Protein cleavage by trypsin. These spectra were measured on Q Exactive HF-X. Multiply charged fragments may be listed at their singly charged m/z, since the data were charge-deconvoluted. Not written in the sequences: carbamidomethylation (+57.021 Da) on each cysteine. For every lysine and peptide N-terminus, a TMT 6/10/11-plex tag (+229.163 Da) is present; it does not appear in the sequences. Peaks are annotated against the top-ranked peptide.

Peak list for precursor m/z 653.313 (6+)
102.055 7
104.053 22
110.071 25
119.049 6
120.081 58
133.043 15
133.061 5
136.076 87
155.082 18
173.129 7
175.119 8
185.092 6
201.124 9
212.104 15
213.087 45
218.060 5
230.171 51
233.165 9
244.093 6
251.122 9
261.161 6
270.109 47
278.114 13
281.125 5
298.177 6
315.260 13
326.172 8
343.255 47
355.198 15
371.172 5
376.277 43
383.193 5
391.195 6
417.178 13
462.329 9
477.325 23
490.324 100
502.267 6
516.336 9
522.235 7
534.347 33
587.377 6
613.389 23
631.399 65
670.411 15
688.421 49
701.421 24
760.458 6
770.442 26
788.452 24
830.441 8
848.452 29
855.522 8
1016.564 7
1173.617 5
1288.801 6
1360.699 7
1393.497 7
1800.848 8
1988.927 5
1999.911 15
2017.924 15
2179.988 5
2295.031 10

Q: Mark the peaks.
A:
Imm-E 102.055
Imm-M 104.053
Imm-H 110.071
Imm-F 120.081
Imm-C(cam) 133.043
Imm-Y 136.076
int. GP 155.082
int. SL-CO 173.129
int. PD-CO 185.092
int. SL 201.124
int. PN 212.104
int. PD 213.087
int. CG 218.060
intact tag 230.171
int. DQ 244.093
int. GPD 270.109
int. YN 278.114
a1 315.260
int. PDI 326.172
b1 343.255
y1 376.277
int. GPDI 383.193
int. FGPD 417.178
a2 462.329
y2 477.325
b2 490.324
y3-H2O 516.336
y3 534.347
b3 587.377
y4-H2O 613.389
y4 631.399
y5-H2O 670.411
y5 688.421
b4 701.421
a5 760.458
b5-H2O 770.442
b5 788.452
y6-H2O 830.441
y6 848.452
b7 1016.564
y9 1173.617
b10 1360.699
b14 1800.848
b16-NH3 1999.911
b17 2179.988

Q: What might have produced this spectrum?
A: LFPNSLDQTDMHGDSEYNIMFGPDICGPGTK
Probability correct: 99%

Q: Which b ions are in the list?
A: b1, b2, b3, b4, b5, b7, b10, b14 and b17.